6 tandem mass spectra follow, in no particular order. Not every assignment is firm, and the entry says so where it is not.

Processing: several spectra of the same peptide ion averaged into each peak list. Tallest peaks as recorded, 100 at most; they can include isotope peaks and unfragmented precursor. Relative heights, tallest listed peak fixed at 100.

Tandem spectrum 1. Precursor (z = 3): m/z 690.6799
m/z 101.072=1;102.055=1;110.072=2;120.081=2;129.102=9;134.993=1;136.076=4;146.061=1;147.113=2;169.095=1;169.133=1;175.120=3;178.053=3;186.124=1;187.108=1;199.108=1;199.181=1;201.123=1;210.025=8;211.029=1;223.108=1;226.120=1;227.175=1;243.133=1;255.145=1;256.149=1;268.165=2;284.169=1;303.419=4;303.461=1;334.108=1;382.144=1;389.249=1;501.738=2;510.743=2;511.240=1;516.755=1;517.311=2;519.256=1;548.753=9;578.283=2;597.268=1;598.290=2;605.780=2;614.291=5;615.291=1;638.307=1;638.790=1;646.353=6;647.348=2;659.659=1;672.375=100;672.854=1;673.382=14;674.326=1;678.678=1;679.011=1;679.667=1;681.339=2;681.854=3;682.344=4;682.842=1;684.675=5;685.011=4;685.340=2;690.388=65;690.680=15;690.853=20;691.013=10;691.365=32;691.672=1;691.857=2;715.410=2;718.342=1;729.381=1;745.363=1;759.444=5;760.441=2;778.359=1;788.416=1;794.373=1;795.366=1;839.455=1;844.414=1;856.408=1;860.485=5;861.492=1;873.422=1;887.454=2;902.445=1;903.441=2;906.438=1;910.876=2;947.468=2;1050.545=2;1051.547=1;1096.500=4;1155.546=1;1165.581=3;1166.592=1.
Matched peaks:
* 101.072 = a1
* 102.055 = E immonium
* 136.076 = Y immonium
* 175.120 = y1
* 186.124 = y3-H2O++
* 389.249 = y3
* 501.738 = b8-H2O++
* 510.743 = b8++
* 511.240 = b8++ iso1
* 517.311 = y4
* 597.268 = b5-NH3
* 605.780 = b9++
* 614.291 = b5
* 615.291 = b5 iso1
* 646.353 = y5
* 647.348 = y5 iso1
* 684.675 = precursor-H2O+++
* 685.011 = precursor-H2O+++ iso1
* 685.340 = precursor-H2O+++ iso2
* 690.680 = precursor+++
* 691.013 = precursor+++ iso1
* 759.444 = y6
* 760.441 = y6 iso1
* 860.485 = y7
* 861.492 = y7 iso1
* 1165.581 = y9
* 1166.592 = y9 iso1
Candidate: QREAEYKDW(kyn)TIEQITR
P(correct): 99%

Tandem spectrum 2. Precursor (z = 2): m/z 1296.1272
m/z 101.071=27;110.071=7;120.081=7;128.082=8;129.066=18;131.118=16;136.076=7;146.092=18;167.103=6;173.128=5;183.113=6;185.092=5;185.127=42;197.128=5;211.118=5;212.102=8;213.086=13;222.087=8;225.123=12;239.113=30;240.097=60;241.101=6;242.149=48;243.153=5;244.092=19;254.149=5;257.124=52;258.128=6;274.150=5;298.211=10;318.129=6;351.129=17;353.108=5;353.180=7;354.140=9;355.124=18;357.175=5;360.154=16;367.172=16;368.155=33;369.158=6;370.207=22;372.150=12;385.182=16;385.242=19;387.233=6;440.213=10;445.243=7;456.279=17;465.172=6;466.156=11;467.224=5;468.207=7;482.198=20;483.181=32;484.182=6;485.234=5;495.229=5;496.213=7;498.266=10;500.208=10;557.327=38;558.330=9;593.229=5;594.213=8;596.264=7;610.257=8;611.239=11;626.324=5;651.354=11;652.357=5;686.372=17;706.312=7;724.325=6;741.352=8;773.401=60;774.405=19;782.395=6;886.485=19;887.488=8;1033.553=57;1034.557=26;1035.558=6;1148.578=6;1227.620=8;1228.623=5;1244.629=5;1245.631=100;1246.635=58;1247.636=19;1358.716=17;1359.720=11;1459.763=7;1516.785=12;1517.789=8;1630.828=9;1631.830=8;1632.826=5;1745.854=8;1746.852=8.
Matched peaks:
* 101.071 = Q immonium
* 120.081 = F immonium
* 225.123 = b2-NH3
* 242.149 = b2
* 243.153 = b2 iso1
* 353.180 = b3-NH3
* 370.207 = b3
* 498.266 = b4
* 626.324 = b5
* 724.325 = b6-NH3
* 741.352 = b6
Candidate: IQQQQDIDN(deam)GTLPDFISETASIR(cit)
P(correct): 35%
Alternatives: IQQQQ(deam)DIDN(deam)GTLPDFISETASIR - 20%
These differ only in where the modification sits.

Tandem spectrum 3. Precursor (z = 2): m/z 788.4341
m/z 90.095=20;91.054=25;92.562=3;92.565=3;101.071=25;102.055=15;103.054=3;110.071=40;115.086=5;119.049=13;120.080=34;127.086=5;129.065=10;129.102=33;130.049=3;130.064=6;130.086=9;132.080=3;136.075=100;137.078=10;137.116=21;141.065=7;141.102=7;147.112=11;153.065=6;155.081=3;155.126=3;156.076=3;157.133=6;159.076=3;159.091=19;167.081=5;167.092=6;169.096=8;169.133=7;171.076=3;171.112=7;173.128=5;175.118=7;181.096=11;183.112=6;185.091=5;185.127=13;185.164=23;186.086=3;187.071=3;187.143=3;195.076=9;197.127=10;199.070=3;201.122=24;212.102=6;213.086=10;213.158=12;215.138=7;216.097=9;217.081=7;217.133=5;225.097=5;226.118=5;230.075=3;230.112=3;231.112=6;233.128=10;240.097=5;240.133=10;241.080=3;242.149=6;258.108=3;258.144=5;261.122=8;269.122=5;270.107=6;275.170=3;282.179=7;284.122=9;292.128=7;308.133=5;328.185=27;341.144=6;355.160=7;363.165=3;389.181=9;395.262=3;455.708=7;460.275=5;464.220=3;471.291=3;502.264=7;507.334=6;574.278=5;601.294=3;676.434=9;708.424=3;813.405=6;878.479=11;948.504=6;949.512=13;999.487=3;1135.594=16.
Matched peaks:
* 137.116 = y1-H2O
* 155.126 = y1
* 159.091 = W immonium
* 185.164 = a2
* 213.158 = b2
* 328.185 = b3
* 507.334 = y4
* 878.479 = y8
* 949.512 = y9
* 1135.594 = y10
Candidate: VIDIWAAANDR(+10)VSK(+8)
P(correct): 90%

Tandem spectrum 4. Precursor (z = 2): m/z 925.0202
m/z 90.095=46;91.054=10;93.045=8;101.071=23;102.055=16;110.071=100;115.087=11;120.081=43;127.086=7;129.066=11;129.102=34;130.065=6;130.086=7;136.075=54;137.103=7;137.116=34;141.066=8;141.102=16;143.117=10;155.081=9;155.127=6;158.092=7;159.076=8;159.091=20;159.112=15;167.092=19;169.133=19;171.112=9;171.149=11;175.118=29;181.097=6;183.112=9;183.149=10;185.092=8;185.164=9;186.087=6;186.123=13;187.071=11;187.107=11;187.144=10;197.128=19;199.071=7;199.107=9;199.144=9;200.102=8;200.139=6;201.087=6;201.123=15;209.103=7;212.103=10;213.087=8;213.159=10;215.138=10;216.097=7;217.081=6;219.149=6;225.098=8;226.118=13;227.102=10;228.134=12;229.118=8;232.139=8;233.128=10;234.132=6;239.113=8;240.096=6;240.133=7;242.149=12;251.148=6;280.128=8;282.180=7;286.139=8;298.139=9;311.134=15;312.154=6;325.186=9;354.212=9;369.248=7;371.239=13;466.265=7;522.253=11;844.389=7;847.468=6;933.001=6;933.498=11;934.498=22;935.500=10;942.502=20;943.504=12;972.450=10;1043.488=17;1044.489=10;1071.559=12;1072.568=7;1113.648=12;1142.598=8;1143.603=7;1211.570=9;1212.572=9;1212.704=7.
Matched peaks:
* 101.071 = a1
* 102.055 = E immonium
* 110.071 = H immonium
* 120.081 = F immonium
* 158.092 = y1-NH3
* 175.118 = y1
* 200.102 = b2
* 240.133 = int. APA
* 280.128 = b3-NH3
* 282.180 = int. PAL
* 354.212 = y3-NH3
* 371.239 = y3
* 847.468 = y7
* 934.498 = y8
* 935.500 = y8 iso1
* 1071.559 = y9
* 1072.568 = y9 iso1
* 1142.598 = y10
* 1143.603 = y10 iso1
Candidate: QAPALIIAHSTVFEPVR
P(correct): 90%

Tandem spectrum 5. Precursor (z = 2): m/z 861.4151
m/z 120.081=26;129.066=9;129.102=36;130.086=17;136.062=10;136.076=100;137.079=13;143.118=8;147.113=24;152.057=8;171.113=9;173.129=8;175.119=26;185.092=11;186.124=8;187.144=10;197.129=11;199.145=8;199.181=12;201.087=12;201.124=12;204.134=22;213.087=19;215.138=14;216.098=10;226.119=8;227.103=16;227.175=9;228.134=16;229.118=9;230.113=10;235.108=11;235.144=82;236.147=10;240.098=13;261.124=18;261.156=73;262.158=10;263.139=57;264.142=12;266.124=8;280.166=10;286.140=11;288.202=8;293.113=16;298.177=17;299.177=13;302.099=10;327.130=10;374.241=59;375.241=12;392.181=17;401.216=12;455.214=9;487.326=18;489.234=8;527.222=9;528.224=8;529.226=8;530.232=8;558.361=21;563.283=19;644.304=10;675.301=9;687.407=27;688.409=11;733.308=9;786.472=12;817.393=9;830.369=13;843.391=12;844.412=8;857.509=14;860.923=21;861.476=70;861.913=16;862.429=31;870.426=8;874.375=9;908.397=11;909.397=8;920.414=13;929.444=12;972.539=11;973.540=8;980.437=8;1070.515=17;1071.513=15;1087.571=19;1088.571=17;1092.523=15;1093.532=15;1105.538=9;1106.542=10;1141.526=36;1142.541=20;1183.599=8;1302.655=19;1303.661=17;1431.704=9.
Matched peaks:
* 129.102 = y1-H2O
* 130.086 = y1-NH3
* 136.076 = Y immonium
* 137.079 = Y immonium iso1
* 147.113 = y1
* 186.124 = y2-H2O
* 204.134 = y2
* 228.134 = int. LGG
* 235.144 = a2
* 236.147 = a2 iso1
* 261.156 = y3
* 262.158 = y3 iso1
* 263.139 = b2
* 264.142 = b2 iso1
* 286.140 = int. DAV
* 302.099 = int. DDA
* 374.241 = y4
* 375.241 = y4 iso1
* 392.181 = b3
* 487.326 = y5
* 558.361 = y6
* 687.407 = y7
* 688.409 = y7 iso1
* 786.472 = y8
* 857.509 = y9
* 972.539 = y10
* 973.540 = y10 iso1
* 1087.571 = y11
* 1088.571 = y11 iso1
Candidate: VYES(fo)QDDAVEAILGGK
P(correct): 85%
Alternatives: (fo)-VYESQDDAVEAILGGK - 10%
These differ only in where the modification sits.

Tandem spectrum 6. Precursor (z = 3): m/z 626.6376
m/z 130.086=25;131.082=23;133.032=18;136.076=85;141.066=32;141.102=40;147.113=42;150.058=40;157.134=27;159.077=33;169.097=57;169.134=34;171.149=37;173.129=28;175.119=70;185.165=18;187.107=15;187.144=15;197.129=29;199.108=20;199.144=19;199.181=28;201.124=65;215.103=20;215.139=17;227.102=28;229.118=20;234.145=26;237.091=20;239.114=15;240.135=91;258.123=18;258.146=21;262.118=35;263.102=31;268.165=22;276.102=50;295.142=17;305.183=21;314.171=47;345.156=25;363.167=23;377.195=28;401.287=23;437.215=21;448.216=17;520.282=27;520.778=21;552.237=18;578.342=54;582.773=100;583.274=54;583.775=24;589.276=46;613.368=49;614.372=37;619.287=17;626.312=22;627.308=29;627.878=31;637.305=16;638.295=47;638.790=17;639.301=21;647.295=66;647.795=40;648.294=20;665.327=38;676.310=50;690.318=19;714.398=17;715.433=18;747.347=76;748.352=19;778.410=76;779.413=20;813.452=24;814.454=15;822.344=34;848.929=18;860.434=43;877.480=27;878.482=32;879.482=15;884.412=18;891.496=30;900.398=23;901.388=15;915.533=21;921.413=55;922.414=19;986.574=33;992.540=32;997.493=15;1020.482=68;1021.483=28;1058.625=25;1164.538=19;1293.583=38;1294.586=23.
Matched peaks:
* 130.086 = y1-NH3
* 131.082 = a2
* 141.066 = b2-H2O
* 147.113 = y1
* 159.077 = b2
* 201.124 = y4-NH3++
* 234.145 = y2
* 240.135 = b3-H2O
* 258.146 = b3
* 305.183 = y3
* 638.295 = y10-H2O++
* 638.790 = y10-H2O++ iso1
* 639.301 = y10-H2O++ iso2
* 647.295 = y10++
* 647.795 = y10++ iso1
* 648.294 = y10++ iso2
* 1293.583 = y10
* 1294.586 = y10 iso1
Candidate: GTVVDIPALC(gsh)DALASK
P(correct): 90%

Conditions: Species sampled: Escherichia coli. Peptides were fragmented with HCD.